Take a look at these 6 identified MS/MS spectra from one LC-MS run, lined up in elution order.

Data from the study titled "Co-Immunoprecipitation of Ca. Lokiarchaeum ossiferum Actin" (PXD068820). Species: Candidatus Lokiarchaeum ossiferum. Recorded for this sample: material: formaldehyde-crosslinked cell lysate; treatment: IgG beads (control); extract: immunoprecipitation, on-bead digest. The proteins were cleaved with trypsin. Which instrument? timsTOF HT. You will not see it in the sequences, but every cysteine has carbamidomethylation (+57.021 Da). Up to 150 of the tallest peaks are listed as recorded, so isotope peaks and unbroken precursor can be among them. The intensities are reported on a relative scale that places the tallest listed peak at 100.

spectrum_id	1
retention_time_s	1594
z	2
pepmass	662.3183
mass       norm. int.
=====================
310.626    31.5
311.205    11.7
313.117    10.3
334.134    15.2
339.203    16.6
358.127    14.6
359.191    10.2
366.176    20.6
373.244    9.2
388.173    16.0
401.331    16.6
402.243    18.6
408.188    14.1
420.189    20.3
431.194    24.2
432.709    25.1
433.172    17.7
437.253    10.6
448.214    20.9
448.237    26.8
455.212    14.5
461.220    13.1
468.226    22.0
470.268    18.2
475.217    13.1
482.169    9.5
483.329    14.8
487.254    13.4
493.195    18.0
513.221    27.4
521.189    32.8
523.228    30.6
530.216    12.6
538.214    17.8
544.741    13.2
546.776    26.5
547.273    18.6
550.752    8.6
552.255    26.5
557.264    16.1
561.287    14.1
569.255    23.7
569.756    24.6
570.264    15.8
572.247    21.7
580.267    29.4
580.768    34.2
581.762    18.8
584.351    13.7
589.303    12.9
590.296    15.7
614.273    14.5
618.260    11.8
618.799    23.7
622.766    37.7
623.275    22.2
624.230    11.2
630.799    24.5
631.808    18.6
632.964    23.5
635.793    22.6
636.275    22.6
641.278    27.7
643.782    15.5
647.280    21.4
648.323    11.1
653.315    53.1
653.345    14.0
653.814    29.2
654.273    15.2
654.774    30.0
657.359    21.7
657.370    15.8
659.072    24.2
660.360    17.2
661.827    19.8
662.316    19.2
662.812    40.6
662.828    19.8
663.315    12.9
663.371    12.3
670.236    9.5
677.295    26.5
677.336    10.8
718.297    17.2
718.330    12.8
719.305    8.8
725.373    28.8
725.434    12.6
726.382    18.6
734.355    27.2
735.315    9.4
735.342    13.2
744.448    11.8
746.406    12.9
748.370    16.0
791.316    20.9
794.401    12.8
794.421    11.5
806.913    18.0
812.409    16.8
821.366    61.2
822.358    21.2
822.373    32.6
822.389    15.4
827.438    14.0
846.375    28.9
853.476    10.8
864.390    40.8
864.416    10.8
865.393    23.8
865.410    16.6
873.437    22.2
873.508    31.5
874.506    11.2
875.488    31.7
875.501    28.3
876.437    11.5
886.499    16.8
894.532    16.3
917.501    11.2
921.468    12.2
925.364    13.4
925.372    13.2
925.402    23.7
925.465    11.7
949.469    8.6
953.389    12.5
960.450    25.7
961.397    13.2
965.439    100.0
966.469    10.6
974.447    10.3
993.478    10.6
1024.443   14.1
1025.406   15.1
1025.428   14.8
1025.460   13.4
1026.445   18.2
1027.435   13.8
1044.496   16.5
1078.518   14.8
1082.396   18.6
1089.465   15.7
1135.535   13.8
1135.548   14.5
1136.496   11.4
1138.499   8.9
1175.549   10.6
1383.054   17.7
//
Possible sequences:
* STGLTSESIDGEK [fairly confident, 90%]
Calculated mass: 1322.6202 Da
Precursor error: +1.4 ppm
Source protein: ABC transmembrane type-1 domain-containing protein (NEF87_001626, A0ABY6HP98)
Organism: Candidatus Lokiarchaeum
Measured neutral mass: 1322.622 Da
Interpreted peaks:
y5+: 561.287
y6+: 648.323
y8+: 864.390
y9+: 965.439
y10+: 1078.518
y11+: 1135.548
y12++: 618.799
b4+: 359.191
b9+: 876.437
y8-H2O+: 846.375
precursor-H2O++: 653.315
precursor++: 662.316
precursor-H2O++ isotope: 653.814
y8+ isotope: 865.393

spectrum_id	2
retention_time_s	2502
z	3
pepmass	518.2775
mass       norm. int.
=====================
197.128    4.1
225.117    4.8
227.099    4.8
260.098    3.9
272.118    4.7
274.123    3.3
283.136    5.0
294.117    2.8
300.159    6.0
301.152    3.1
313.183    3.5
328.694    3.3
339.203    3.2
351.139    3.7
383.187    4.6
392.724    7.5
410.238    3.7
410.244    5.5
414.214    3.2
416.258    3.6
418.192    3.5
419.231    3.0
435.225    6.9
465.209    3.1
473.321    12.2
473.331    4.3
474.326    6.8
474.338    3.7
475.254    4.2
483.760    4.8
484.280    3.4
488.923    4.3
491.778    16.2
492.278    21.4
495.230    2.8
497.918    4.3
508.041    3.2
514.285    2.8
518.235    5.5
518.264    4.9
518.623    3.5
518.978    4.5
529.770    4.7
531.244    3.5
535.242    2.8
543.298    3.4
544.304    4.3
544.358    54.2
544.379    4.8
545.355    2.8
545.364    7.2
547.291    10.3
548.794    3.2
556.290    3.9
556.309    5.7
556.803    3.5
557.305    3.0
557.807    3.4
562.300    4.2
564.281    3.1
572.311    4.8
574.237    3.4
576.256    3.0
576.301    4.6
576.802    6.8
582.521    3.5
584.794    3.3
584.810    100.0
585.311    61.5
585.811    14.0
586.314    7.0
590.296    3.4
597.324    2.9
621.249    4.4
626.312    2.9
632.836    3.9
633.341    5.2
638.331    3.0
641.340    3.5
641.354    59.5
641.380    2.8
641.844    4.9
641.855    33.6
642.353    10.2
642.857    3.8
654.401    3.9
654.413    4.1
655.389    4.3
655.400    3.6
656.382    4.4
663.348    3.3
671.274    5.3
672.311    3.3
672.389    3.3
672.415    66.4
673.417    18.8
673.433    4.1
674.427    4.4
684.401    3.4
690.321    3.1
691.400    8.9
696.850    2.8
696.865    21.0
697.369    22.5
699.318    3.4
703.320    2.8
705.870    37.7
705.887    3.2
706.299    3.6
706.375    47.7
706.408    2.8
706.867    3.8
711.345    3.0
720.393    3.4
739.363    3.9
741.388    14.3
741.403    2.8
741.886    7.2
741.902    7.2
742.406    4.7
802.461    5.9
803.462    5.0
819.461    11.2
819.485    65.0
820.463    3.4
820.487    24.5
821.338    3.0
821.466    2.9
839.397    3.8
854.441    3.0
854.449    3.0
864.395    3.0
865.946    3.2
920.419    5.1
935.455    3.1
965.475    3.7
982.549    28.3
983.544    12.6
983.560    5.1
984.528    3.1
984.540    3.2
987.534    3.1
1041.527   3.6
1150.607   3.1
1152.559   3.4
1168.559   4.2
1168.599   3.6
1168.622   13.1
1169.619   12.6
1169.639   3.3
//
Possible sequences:
* AAELGEYFQAGLRK [confident, 99%]
Calculated mass: 1551.8045 Da
Precursor error: +3.9 ppm
Source protein: ornithine aminotransferase (NEF87_004673, A0ABY6HXY3)
Organism: Candidatus Lokiarchaeum
Measured neutral mass: 1551.811 Da
Interpreted peaks:
y4+: 473.321
y5+: 544.358
y6+: 672.415
y7+: 819.485
y7++: 410.244
y8+: 982.549
y8++: 491.778
y9++: 556.290
y10+: 1168.622
y10++: 584.810
y11++: 641.354
y12++: 705.870
y13++: 741.388
y6-NH3+: 655.389
y7-NH3+: 802.461
y9-H2O++: 547.291
y10-H2O+: 1150.607
y10-NH3++: 576.301
y11-NH3++: 632.836
y12-H2O++: 696.865
y12-NH3++: 697.369
y4+ isotope: 474.326
y5+ isotope: 545.364
y10++ isotope: 585.311
y10++ 2nd isotope: 585.811
y10++ 3rd isotope: 586.314
y11-NH3++ isotope: 633.341
y11++ isotope: 641.855
y11++ 2nd isotope: 642.353
y11++ 3rd isotope: 642.857
y6+ isotope: 673.417
y6+ 2nd isotope: 674.427
y12++ isotope: 706.375
y13++ isotope: 741.886
y7-NH3+ isotope: 803.462
y7+ isotope: 820.487
y8+ isotope: 983.544
y8+ isotope: 983.560
y8+ 2nd isotope: 984.540
y10+ isotope: 1169.619

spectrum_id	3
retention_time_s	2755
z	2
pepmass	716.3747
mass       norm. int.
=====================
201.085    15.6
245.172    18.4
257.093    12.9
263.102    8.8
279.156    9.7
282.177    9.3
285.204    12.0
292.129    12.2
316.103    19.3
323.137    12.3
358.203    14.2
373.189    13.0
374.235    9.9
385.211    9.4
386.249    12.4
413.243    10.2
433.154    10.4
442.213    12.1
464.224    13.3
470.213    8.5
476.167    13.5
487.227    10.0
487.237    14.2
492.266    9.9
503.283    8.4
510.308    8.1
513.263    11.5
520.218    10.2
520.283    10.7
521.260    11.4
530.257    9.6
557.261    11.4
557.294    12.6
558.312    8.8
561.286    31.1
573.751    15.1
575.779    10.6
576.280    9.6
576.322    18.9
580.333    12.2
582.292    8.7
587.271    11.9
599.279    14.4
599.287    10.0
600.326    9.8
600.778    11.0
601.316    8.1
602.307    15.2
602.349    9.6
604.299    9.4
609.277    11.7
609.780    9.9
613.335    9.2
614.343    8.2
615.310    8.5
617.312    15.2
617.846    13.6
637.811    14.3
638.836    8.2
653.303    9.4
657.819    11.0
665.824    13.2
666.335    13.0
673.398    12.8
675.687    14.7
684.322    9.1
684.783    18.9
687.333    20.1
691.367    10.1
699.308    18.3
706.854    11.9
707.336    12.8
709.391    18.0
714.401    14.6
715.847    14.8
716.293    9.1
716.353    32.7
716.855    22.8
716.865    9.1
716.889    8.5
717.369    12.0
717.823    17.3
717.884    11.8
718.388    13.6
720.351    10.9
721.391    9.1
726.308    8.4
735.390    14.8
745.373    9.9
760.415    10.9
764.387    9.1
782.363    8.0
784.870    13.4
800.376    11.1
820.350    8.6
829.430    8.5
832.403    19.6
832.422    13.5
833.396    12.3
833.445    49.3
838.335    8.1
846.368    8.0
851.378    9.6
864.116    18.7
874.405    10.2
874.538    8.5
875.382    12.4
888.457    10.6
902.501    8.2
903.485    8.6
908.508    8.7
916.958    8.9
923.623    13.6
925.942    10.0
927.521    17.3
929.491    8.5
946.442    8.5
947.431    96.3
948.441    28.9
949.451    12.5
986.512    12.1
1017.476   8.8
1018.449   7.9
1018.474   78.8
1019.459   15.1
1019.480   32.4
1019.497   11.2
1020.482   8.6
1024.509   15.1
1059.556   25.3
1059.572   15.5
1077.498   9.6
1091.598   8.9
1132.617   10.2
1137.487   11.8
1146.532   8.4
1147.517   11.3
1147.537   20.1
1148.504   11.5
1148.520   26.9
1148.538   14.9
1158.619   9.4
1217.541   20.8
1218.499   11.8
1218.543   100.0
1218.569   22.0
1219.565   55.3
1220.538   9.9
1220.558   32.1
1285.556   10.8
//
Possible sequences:
* ICVNLLSEENIK [fairly confident, 90%]
Calculated mass: 1430.7439 Da
Precursor error: -6.3 ppm
Source protein: Calcium-gated potassium channel MthK (NEF87_003499, A0ABY6HUL4)
Organism: Candidatus Lokiarchaeum
Measured neutral mass: 1430.735 Da
Interpreted peaks:
y3+: 374.235
y4+: 503.283
y9+: 1059.572
y10+: 1158.619
b3+: 373.189
b4+: 487.237
b5+: 600.326
b8+: 929.491
y5-NH3+: 615.310
y8-H2O+: 927.521
b4-NH3+: 470.213
Probably co-isolated: VLAEADSMGYVFK, 2+, precursor 715.35. Ions: b4+ 413.243, y5+ 613.335, b9+ 874.405, y8+ 946.442, y9+ 1017.476

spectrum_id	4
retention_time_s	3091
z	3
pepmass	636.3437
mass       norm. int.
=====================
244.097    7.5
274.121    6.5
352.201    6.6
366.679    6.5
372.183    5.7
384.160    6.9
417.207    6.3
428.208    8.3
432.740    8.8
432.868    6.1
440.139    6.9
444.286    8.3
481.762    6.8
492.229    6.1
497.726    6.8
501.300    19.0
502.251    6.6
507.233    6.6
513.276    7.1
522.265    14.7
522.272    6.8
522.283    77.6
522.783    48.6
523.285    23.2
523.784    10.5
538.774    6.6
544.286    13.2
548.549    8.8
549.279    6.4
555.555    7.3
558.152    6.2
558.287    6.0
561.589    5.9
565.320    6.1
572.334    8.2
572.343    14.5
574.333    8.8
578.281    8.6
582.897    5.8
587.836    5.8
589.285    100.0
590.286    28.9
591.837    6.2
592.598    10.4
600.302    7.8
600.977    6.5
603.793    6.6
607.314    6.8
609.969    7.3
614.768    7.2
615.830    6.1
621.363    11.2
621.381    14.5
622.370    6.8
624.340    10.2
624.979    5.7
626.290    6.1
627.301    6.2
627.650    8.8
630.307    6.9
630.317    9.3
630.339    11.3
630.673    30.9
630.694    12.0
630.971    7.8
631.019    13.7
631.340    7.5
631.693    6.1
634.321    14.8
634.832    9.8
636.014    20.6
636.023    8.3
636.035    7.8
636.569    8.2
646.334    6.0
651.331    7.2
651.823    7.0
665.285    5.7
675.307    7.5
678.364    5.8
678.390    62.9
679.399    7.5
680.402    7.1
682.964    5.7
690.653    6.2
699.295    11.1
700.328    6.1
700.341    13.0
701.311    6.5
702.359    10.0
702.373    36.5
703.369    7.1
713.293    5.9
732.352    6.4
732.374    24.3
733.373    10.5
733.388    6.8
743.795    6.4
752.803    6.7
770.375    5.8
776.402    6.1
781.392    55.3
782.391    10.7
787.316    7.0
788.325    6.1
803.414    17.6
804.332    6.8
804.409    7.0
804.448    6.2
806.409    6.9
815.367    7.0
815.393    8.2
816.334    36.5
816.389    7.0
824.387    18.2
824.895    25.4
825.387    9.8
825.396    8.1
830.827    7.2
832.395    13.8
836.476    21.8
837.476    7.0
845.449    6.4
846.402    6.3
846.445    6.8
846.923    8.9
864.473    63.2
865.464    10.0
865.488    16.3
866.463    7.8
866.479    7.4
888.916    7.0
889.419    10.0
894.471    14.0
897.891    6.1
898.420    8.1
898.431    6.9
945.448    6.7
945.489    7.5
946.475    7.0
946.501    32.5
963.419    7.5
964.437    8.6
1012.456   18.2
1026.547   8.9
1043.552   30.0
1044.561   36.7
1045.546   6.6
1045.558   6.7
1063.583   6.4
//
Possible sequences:
* AHVSLIGWPTICAGPTVK [confident, 99%]
Calculated mass: 1906.0135 Da
Precursor error: -2.2 ppm
Source protein: Phosphoglycerate kinase (NEF87_004365, A0ABY6HXD5)
Organism: Candidatus Lokiarchaeum
Measured neutral mass: 1906.009 Da
Interpreted peaks:
y4+: 444.286
y5+: 501.300
y6+: 572.343
y7+: 732.374
y8+: 845.449
y9+: 946.501
y10+: 1043.552
y10++: 522.283
b6+: 621.363
b7+: 678.390
b8+: 864.473
b8++: 432.740
y10-NH3+: 1026.547
y10-H2O++: 513.276
b8-H2O+: 846.445
b10-H2O+: 1044.561
a8+: 836.476
precursor-H2O+++: 630.339
precursor-NH3+++: 630.673
y10++ isotope: 522.783
y10++ 2nd isotope: 523.285
y10++ 3rd isotope: 523.784
b6+ isotope: 622.370
b7+ isotope: 679.399
y7+ isotope: 733.373
a8+ isotope: 837.476
b10-H2O+ isotope: 1045.558
Probably co-isolated: LFTFHADICTLPDTEK, 3+, precursor 636.64. Ions: y4+ 492.229, y5+ 589.285, b5+ 646.334, y7+ 803.414, b7+ 832.395

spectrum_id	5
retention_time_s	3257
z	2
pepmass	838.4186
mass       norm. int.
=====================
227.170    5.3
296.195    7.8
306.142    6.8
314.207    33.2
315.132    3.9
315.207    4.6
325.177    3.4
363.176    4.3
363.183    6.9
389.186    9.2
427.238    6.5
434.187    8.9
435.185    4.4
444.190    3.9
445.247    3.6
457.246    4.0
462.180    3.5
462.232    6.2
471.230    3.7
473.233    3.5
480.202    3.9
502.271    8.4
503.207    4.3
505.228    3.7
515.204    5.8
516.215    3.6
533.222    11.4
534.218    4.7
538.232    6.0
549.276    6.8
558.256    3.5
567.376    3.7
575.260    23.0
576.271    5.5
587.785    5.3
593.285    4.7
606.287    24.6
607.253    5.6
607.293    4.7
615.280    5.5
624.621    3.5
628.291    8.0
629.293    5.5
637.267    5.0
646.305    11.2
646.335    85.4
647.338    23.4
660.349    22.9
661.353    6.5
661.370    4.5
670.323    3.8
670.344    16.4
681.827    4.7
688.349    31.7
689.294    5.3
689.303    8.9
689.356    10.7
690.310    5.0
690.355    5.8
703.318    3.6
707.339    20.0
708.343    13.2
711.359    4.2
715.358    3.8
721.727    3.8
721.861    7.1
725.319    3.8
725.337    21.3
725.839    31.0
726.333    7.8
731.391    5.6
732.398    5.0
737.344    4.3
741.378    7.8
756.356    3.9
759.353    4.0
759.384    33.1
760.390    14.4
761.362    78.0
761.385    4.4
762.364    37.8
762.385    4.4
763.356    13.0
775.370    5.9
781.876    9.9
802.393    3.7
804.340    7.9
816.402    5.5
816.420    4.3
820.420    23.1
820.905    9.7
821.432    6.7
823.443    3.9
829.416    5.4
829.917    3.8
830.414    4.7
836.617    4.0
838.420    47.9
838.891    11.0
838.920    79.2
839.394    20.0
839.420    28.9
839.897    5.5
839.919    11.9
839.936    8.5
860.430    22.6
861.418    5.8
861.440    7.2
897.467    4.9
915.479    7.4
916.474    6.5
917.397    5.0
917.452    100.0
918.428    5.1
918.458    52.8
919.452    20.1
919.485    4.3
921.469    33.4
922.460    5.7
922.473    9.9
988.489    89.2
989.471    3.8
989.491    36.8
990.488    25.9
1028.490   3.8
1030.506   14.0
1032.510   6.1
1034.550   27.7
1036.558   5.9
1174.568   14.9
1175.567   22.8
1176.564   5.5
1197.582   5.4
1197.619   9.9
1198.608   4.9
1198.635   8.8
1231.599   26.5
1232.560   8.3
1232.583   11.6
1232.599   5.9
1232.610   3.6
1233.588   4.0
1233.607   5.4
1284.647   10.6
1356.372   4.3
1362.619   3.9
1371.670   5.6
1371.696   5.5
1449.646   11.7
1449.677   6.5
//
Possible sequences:
* IISMGWAGVDPSVMGR [confident, 99%]
Calculated mass: 1674.8222 Da
Precursor error: +0.3 ppm
Source protein: 3-ketoacyl-CoA thiolase (NEF87_001314, A0ABY6HRC0)
Organism: Candidatus Lokiarchaeum
Measured neutral mass: 1674.823 Da
Interpreted peaks:
y3+: 363.183
y5+: 549.276
y6+: 646.335
y7+: 761.362
y8+: 860.430
y9+: 917.452
y10+: 988.489
y11+: 1174.568
y11++: 587.785
y12+: 1231.599
y13+: 1362.619
y13++: 681.827
y14+: 1449.677
y14++: 725.337
y15++: 781.876
b3+: 314.207
b4+: 445.247
b5+: 502.271
b6+: 688.349
b7+: 759.384
b8+: 816.402
b9+: 915.479
b10+: 1030.506
b3-H2O+: 296.195
b4-H2O+: 427.238
b6-H2O+: 670.344
b7-H2O+: 741.378
b9-H2O+: 897.467
a7+: 731.391
precursor-H2O++: 829.416
precursor++: 838.420
int(ISMG): 389.186
int(SMGW): 462.180
y6+ isotope: 647.338
b6+ isotope: 689.356
b6+ 2nd isotope: 690.355
y14++ isotope: 725.839
a7+ isotope: 732.398
b7+ isotope: 760.390
y7+ isotope: 762.364
precursor-H2O++ isotope: 829.917
precursor-H2O++ 2nd isotope: 830.414
precursor++ isotope: 838.920
precursor++ 2nd isotope: 839.420
precursor++ 3rd isotope: 839.919
y8+ isotope: 861.440
y9+ isotope: 918.458
y10+ isotope: 989.491
y10+ 2nd isotope: 990.488
y12+ isotope: 1232.599
y12+ 2nd isotope: 1233.607

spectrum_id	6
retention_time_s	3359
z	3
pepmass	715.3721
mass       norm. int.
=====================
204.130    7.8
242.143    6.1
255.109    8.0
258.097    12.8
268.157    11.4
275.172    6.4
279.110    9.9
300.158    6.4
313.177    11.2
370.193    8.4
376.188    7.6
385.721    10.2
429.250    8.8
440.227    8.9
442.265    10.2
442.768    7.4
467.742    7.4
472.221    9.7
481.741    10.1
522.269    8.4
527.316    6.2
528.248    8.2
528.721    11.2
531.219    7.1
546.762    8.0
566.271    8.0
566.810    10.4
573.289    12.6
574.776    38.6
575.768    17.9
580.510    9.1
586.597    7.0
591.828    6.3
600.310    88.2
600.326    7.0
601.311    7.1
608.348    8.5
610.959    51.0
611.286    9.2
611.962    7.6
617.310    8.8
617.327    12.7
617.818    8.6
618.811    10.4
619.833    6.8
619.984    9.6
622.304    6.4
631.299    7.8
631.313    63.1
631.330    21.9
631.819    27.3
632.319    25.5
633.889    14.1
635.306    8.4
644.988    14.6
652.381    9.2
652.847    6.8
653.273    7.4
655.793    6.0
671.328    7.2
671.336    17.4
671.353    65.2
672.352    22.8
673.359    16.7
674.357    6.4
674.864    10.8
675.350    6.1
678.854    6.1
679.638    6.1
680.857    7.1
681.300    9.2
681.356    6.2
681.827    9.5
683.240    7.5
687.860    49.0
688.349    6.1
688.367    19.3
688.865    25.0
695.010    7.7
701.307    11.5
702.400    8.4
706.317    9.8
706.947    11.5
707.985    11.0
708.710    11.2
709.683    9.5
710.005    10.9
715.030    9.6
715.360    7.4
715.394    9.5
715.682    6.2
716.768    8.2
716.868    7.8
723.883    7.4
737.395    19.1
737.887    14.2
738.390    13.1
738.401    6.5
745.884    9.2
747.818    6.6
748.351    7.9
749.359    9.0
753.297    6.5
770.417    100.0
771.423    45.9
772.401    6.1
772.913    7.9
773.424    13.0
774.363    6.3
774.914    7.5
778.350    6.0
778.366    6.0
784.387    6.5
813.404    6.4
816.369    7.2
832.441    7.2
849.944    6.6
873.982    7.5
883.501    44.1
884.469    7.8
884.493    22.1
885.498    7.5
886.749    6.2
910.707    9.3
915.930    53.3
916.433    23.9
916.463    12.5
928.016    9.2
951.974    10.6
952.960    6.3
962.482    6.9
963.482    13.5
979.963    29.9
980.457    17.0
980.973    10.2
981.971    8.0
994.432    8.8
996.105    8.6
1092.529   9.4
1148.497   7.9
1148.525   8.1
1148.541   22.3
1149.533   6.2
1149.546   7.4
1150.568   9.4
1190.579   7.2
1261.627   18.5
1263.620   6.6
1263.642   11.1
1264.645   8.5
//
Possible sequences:
* MFDRLDIAEGILVAGNPGAGK [fairly confident, 90%]
Calculated mass: 2143.1096 Da
Precursor error: -7.0 ppm
Source protein: KH and PIN-domain containing protein (NEF87_000660, A0ABY6HLX1)
Organism: Candidatus Lokiarchaeum
Measured neutral mass: 2143.094 Da
Interpreted peaks:
y3+: 275.172
y5+: 429.250
y7+: 600.310
y8+: 671.353
y9+: 770.417
y10+: 883.501
y13++: 591.828
b6+: 778.350
b8+: 962.482
b8++: 481.741
b10+: 1148.541
b10++: 574.776
b11+: 1261.627
b11++: 631.313
b12++: 687.860
b13++: 737.395
b14++: 772.913
b11-H2O++: 622.304
b12-H2O++: 678.854
int(DIA): 300.158
y7+ isotope: 601.311
b11++ isotope: 631.819
b11++ 2nd isotope: 632.319
y8+ isotope: 672.352
y8+ 2nd isotope: 673.359
y8+ 3rd isotope: 674.357
b12++ isotope: 688.367
b12++ 2nd isotope: 688.865
y9+ isotope: 771.423
b10+ isotope: 1149.546